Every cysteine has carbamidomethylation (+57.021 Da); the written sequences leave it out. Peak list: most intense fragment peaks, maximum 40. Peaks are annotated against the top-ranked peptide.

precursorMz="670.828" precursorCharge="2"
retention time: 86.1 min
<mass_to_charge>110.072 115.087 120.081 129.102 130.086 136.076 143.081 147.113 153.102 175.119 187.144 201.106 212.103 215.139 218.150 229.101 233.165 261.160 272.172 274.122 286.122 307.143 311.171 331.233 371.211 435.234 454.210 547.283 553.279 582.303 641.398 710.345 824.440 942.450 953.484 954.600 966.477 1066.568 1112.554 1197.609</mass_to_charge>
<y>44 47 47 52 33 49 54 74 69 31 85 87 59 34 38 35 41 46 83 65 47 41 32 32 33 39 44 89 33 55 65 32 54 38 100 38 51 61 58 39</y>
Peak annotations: 120.081 [Imm-F], 129.102 [y1-H2O], 130.086 [y1-NH3], 147.113 [y1], 201.106 [a2], 229.101 [b2], 286.122 [b3], 307.143 [y2], 454.210 [y3], 553.279 [y4], 942.450 [y7], 1112.554 [y9]
Top hit: PMGINFQVFCK [99%]
Calculated mass: 1339.6417 Da
Intensity explained: 29%
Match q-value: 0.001
Organism: Phaffia rhodozyma

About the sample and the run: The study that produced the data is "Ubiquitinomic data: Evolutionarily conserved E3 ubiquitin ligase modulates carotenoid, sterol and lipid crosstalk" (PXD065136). The sample was obtained from Phaffia rhodozyma. Conditions of this sample: strain: CBS 6938; genotype: wild type; material: cells; time: 12 h culture; extract: K-ε-GG ubiquitin remnant peptide enrichment. Cleaved with trypsin. Tandem mass spectra were obtained on Q Exactive HF-X by means of HCD fragmentation.